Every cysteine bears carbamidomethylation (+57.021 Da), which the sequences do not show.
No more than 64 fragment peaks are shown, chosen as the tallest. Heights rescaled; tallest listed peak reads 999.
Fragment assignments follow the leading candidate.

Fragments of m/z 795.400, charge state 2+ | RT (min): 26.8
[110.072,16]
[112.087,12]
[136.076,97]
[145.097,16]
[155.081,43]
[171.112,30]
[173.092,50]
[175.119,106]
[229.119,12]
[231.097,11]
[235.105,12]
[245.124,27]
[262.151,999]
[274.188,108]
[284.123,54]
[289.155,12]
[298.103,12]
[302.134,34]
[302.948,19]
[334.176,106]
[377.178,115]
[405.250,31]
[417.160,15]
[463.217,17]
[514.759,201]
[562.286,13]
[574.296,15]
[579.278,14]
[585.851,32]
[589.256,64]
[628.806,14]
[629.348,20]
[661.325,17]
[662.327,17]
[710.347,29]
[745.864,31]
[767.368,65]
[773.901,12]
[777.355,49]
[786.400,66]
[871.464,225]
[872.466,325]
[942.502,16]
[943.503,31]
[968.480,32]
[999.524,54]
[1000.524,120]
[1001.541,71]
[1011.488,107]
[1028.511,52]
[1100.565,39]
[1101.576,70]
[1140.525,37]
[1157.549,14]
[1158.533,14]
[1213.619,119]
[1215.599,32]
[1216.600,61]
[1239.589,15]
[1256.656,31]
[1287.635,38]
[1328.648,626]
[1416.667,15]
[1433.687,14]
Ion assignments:
y1 +R 175.119
y2 +S 262.151
y3 +D 377.178
y5 +PD 589.256
y9 1028.511
y9++ 514.759
y10 +E 1157.549
y10++ 579.278
y12++ +YV 710.347
y13++ +A 745.864
b2 +VA 171.112
b3 +Y 334.176
b5 +VE 562.286
b9 1001.541
b11 +PD 1213.619
b12 +D 1328.648
y2-NH3 245.124
y9-NH3 1011.488
y10-NH3 1140.525
y11-NH3 1239.589
p-H2O++ 786.400
int(VE) 229.119
int(AY) 235.105
int(AYVE) 463.217
imm R-NH3 112.087
imm Y 136.076
Possible peptides:
- VAYVEPSVRPDDSR [0.99]
Chemical formula: C68H108N20O24
Explained intensity: 63%
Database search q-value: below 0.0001
Source protein: Multifunctional fusion protein (glyQS, Q0RP65)
Location: 51-64
Measured neutral mass: 1588.785 Da
Probably mixed in: ATEADTGAPLSGQDVR/2 at m/z 794.38, with b2 173.092, y2 274.188, b3 302.134, y5 574.296, y6 661.325, y8 871.464, y9 942.502, y10 999.524, y11 1100.565, y12 1215.599

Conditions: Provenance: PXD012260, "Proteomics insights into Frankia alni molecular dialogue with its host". In terms of species, the sample is from Frankia alni ACN14a. Proteins were cut into peptides with trypsin. Which instrument? Q Exactive.